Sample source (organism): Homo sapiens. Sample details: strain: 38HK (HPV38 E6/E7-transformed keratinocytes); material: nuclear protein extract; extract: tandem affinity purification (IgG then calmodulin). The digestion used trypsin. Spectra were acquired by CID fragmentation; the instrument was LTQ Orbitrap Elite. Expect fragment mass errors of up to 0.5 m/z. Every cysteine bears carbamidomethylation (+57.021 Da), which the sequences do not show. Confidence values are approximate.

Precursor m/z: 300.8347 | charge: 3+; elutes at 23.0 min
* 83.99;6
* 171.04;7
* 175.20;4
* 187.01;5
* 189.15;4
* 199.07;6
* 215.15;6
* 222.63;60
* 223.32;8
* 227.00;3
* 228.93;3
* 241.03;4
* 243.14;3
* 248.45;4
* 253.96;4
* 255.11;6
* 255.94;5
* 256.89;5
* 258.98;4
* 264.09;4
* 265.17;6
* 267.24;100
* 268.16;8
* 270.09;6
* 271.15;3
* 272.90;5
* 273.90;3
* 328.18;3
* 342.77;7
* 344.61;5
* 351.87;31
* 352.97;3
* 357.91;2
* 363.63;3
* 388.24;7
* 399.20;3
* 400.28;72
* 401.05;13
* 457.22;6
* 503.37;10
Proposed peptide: TPSNLAAAR - 85%; else something unlisted - 15%
Modifications: none | Molecular formula: C37H65N13O13 | Calculated mass: 899.4825 Da | Mass error: -0.2 ppm | Backbone bonds with an ion: 3 of 8 | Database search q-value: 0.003 | From protein: Protein polybromo-1 (PBRM1, Q86U86) | Protein's organism: Homo sapiens | Order not shown by the fragments: T1-P2, S3-L5
What each peak is: y1+ (175.20) | b2+ (199.07) | y7++ (351.87) | y4+ (388.24) | y8++ or b4+ (400.28)